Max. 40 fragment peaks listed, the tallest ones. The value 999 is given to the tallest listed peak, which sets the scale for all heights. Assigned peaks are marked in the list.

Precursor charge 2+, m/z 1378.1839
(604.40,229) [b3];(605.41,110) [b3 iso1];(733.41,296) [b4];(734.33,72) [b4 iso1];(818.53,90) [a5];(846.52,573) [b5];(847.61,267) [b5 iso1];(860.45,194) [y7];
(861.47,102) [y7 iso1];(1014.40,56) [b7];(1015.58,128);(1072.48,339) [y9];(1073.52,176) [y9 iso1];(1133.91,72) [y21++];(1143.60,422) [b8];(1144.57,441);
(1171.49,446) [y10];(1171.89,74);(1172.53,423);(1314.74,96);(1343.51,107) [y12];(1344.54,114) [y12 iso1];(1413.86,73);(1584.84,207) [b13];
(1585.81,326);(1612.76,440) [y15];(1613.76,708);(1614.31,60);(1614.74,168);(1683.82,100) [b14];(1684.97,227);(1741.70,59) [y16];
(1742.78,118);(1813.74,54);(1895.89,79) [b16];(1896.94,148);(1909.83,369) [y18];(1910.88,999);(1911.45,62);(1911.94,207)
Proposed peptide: [TMTpro]-IADELPAEPTAGDVPDQEVEEAR [fairly high]
Molecular formula: C111[13C]7H188N28[15N]2O45 | Calculated monoisotopic mass: 2754.3520 Da | Matched intensity: 53% | Backbone bonds with an ion: 10 of 22 | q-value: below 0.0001 | Organism: Streptomyces formicae | Order taken from the database: I1-A2, P6-A7, P9-A11, G12-D13, P15-D16, Q17-R23

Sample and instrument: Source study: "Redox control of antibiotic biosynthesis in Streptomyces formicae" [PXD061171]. The sample under study is from Streptomyces formicae. Recorded for this sample: material: whole-cell biomass; medium: SFM agar; time: 5 days growth. Digestion: trypsin. Acquisition details: instrument Orbitrap Eclipse, fragmentation CID. Fragment m/z values are accurate only to about 0.5.